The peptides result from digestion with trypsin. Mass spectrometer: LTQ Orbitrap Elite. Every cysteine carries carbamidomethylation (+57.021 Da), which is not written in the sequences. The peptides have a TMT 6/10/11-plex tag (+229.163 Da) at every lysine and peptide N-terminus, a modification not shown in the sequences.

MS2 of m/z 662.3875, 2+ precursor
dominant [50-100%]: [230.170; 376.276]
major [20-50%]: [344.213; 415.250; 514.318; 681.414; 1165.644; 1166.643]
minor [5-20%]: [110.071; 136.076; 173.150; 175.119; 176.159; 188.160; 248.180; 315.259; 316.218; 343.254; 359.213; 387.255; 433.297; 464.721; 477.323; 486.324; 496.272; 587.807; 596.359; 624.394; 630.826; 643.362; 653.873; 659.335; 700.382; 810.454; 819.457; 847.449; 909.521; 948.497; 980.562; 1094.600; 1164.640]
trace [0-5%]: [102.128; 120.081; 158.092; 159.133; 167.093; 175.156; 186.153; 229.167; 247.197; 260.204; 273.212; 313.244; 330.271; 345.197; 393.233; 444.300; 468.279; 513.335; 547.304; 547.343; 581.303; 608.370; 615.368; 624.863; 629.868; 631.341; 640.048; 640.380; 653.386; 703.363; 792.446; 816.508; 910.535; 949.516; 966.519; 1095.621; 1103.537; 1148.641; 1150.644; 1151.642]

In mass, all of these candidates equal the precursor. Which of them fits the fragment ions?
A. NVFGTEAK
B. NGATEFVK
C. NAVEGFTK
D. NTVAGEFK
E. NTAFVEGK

C, that is, NAVEGFTK. The matched b and y ions number 4 for A, 4 for B, 14 for C, 5 for D and 5 for E.

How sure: 0.99
Fragment matches: 120.081: imm(F) | 230.170: cleaved tag | 316.218: a1 | 344.213: b1 | 376.276: y1 | 387.255: a2 | 415.250: b2 | 477.323: y2 | 486.324: a3 | 514.318: b3 | 615.368: a4 | 624.394: y3 | 643.362: b4 | 653.386: prec-H2O²⁺ | 653.873: prec-NH3²⁺ | 681.414: y4 | 700.382: b5 | 792.446: y5-H2O | 810.454: y5 | 819.457: a6 | 847.449: b6 | 909.521: y6 | 948.497: b7 | 980.562: y7